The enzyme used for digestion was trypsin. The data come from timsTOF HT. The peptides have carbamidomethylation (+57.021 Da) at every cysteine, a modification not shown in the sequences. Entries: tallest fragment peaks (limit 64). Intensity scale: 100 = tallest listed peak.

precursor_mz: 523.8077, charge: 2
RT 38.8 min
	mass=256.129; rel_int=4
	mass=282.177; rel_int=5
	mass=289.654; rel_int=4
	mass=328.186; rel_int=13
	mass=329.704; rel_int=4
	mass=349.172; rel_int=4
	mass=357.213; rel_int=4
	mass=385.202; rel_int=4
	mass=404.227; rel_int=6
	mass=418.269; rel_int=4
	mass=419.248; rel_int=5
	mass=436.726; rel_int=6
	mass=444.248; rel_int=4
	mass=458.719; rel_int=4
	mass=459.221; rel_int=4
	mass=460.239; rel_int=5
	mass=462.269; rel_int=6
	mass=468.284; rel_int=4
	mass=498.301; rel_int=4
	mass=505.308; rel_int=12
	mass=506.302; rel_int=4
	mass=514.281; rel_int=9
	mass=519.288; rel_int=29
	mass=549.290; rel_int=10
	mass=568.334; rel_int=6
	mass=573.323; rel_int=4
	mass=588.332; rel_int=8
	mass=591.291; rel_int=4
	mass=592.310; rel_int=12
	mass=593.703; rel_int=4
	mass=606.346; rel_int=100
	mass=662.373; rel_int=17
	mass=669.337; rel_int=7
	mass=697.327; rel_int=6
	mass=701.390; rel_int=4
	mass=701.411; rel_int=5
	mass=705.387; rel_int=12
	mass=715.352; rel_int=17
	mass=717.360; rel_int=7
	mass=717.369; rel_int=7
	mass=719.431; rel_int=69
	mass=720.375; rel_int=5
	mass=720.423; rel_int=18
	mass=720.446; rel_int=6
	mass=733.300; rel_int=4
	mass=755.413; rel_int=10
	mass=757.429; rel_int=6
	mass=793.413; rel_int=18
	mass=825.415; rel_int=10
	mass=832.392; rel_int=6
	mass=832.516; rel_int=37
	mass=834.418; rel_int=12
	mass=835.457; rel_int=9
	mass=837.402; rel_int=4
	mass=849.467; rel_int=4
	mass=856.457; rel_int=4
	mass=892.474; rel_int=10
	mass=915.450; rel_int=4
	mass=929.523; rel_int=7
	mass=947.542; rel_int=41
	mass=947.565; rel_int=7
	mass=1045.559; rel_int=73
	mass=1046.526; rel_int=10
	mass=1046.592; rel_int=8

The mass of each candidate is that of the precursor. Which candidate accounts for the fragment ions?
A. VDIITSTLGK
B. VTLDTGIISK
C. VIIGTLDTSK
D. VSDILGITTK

VDIITSTLGK (A). Number of matched b and y ions: 6 for A, 1 for B, 1 for C and 1 for D.

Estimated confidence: high
Annotated peaks: 328.186 = b3 | 418.269 = y4 | 588.332 = y6-H2O | 606.346 = y6 | 719.431 = y7 | 832.516 = y8 | 929.523 = y9-H2O | 947.542 = y9